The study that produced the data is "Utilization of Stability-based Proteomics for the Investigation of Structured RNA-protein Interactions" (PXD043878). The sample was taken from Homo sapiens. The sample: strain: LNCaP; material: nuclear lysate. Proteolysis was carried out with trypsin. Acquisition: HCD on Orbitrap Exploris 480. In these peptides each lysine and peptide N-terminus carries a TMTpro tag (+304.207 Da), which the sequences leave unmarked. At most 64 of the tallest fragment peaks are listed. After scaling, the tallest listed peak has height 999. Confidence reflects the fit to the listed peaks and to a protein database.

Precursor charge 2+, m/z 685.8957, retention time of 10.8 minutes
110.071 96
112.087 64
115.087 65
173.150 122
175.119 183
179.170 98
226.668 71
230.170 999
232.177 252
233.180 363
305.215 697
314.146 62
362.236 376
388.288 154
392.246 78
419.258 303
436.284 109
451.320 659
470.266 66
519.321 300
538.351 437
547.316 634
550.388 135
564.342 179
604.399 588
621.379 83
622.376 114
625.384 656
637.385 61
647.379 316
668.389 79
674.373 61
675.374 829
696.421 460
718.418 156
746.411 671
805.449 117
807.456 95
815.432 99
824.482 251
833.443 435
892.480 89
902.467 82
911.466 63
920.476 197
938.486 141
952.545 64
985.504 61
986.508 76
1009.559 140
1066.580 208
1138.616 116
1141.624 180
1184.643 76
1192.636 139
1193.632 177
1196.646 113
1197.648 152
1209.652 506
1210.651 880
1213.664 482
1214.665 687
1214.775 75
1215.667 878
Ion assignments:
whole tag	305.215
GQQ internal	314.146
b_1	362.236
b_2	419.258
y_1	451.320
a_3	519.321
y_2	538.351
b_3	547.316
y_3	625.384
a_4	647.379
b_4	675.374
y_4	696.421
a_5	718.418
b_5	746.411
a_6	805.449
y_5-NH3	807.456
b_6-H2O	815.432
y_5	824.482
b_6	833.443
a_7	892.480
b_7-H2O	902.467
b_7	920.476
y_6	952.545
y_7	1009.559
Proposed peptide: GGQQASSK - firm, 99%
Modifications: only the fixed ones
Monoisotopic mass: 1369.7811 Da
Precursor mass error: -3.1 ppm
Cleavages seen: 7 of 7
From protein: Transcriptional repressor p66-alpha (GATAD2A, Q86YP4)
Position in protein: 226-233
Protein's organism: Homo sapiens
Precursor neutral mass: 1369.777 Da